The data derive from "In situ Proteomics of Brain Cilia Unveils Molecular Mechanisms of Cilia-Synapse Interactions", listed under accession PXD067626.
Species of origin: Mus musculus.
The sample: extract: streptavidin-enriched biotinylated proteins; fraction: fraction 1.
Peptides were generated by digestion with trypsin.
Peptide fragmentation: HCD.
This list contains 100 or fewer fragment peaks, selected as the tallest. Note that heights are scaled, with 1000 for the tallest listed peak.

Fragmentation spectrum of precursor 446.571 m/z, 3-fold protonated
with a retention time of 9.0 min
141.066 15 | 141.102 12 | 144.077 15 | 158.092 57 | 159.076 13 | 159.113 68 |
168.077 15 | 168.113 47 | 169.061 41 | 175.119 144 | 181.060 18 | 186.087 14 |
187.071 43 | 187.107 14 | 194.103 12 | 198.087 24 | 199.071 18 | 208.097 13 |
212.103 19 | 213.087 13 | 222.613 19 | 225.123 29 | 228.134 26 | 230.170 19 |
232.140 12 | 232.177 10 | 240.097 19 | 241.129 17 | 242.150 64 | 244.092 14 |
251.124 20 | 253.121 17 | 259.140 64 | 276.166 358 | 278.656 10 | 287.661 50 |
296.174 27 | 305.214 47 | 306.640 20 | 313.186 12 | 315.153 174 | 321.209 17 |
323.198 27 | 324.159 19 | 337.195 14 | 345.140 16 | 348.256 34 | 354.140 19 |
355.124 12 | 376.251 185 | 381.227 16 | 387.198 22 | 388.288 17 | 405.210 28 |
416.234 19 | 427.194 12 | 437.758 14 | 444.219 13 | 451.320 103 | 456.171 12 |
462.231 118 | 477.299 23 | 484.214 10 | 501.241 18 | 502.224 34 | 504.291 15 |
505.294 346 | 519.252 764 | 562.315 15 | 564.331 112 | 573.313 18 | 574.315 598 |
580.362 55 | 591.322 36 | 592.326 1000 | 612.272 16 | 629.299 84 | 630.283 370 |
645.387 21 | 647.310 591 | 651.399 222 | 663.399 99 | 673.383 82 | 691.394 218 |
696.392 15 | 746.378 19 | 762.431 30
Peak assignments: 175.119 y1 | 276.166 y2 | 405.210 y3 | 462.231 y4 | 519.252 y5 | 647.310 y6 | 324.159 y6++ | 746.378 y7 | 376.251 b1 | 505.294 b2 | 592.326 b3 | 691.394 b4 | 158.092 y1-NH3 | 259.140 y2-NH3 | 387.198 y3-H2O | 194.103 y3-H2O++ | 444.219 y4-H2O | 222.613 y4-H2O++ | 501.241 y5-H2O | 502.224 y5-NH3 | 251.124 y5-H2O++ | 629.299 y6-H2O | 630.283 y6-NH3 | 315.153 y6-H2O++ | 574.315 b3-H2O | 673.383 b4-H2O | 348.256 a1 | 477.299 a2 | 564.331 a3 | 663.399 a4 | 159.076 int. GE-CO | 159.113 int. SV-CO | 169.061 int. GE-H2O | 186.087 int. QG | 187.071 int. GE | 187.107 int. SV | 228.134 int. VQ | 244.092 int. GGE | 345.140 int. GGET | 305.214 tag ion
Rank 1: [+304.2071]-AESVQGGETR, 99%
Chemical formula: C48[13C]7H93N15[15N]2O21 | Calculated monoisotopic mass: 1336.6907 Da | Bond coverage: 9 of 9 | Protein match: E3 ubiquitin-protein ligase RNF14 (Rnf14, Q9JI90) | Taxon: Mus musculus | Residues whose order the peaks leave open: none